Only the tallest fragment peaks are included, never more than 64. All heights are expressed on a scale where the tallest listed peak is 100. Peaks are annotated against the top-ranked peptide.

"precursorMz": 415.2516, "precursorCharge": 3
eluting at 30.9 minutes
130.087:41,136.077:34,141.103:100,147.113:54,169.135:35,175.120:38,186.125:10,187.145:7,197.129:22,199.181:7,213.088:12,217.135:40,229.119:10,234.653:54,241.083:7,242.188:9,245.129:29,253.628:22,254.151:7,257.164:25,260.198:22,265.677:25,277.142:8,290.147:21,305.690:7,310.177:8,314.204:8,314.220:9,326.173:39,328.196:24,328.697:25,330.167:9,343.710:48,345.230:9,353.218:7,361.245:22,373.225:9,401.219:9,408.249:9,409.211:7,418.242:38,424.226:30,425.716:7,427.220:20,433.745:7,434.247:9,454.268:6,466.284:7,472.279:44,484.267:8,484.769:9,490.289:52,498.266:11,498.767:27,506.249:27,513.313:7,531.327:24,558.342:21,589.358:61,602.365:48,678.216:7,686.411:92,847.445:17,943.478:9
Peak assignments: 147.11 is y1, 260.20 is y2, 361.25 is y3, 490.29 is y4, 589.36 is y5, 686.41 is y6, 343.71 is y6^2+, 186.13 is b1, 314.22 is b2, 558.34 is b4, 130.09 is y1-NH3, 242.19 is y2-H2O, 472.28 is y4-H2O, 433.75 is b7-NH3^2+, 484.27 is b8-NH3^2+, 326.17 is int PVE, 330.17 is int VET, 373.23 is int KPF, 427.22 is int PVET, 484.77 is b8-NH3^2+ isotope
Leading candidate: [+57.0215]-KKPFPVETLK, moderate; alternatively K[+57.0215]KPFPVETLK, very weak
Positional isomers that this scan does not fully resolve.
From protein: Titin (Ttn, A2ASS6)
Residues: 8291-8300
Species: Mus musculus

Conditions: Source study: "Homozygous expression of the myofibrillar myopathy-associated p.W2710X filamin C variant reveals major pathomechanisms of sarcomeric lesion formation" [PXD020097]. Material from Mus musculus was analysed. The sample: material: soleus muscle fiber sarcoplasm, laser-microdissected; extract: tryptic digest. Protease: trypsin. Measurements were performed with Q Exactive as the instrument.